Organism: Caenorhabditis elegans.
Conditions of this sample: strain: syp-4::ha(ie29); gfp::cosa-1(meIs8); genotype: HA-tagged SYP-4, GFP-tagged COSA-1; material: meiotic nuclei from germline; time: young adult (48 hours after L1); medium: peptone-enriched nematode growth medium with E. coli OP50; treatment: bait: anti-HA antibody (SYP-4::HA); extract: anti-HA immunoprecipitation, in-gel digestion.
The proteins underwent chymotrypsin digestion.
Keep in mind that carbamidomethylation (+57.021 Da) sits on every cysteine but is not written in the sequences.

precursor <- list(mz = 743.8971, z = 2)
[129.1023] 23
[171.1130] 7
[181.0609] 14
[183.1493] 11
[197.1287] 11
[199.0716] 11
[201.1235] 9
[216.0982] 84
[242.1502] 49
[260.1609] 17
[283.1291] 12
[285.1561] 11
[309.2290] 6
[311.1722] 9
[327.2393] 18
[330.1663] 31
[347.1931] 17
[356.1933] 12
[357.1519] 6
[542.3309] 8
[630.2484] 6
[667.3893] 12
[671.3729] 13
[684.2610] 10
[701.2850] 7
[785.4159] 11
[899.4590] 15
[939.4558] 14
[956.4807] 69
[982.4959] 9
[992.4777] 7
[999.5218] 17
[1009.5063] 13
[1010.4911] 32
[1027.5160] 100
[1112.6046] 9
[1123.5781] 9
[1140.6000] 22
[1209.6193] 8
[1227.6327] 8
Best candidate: KVVSQENNGAISQL (0.99)
Formula: C62H107N19O23
Monoisotopic mass: 1485.7787 Da
Explained intensity: 79%
Bond coverage: 9 of 13
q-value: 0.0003
From protein: Peptidase M16 N-terminal domain-containing protein (ucr-2.3, Q9TZ33)
Taxon: Caenorhabditis elegans
Measured neutral mass: 1485.780 Da
Matched peaks:
260.16 y2
347.19 y3
327.24 b3
542.33 b5
671.37 b6
785.42 b7
899.46 b8
956.48 b9
1027.52 b10
1140.60 b11
1227.63 b12
242.15 y2-H2O
330.17 y3-NH3
309.23 b3-H2O
939.46 b9-NH3
1009.51 b10-H2O
1010.49 b10-NH3
1123.58 b11-NH3
1209.62 b12-H2O
999.52 a10
1112.60 a11
201.12 int IS
216.10 int SQ
356.19 int NGAI
357.15 int NNGA